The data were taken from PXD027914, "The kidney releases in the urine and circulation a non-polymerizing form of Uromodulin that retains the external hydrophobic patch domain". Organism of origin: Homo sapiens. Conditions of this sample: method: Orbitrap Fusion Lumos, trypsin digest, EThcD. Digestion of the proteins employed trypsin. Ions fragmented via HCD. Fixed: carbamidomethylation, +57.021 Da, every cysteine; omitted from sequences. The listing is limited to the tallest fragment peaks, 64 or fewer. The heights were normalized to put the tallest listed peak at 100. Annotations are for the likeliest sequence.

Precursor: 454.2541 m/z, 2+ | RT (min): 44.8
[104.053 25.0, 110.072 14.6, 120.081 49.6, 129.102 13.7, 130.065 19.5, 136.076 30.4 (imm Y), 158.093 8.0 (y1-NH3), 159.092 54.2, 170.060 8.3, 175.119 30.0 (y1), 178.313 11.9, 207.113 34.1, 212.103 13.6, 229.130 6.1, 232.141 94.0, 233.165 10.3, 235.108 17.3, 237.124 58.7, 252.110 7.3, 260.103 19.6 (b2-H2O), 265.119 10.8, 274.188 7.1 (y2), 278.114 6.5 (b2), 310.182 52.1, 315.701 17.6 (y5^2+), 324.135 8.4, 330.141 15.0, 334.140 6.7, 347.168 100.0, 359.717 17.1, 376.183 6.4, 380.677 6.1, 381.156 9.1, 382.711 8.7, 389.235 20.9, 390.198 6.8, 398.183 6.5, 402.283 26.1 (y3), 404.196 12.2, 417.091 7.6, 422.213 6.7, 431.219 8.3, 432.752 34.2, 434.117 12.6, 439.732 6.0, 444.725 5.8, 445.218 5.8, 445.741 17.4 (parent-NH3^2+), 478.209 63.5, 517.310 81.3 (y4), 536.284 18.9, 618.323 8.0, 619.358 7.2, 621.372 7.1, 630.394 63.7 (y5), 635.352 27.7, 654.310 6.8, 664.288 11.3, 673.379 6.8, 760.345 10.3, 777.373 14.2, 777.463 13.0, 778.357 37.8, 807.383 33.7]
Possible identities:
#1 NYLDKVR	0.50
#2 NYIDKVR	0.50
Measured neutral mass: 906.494 Da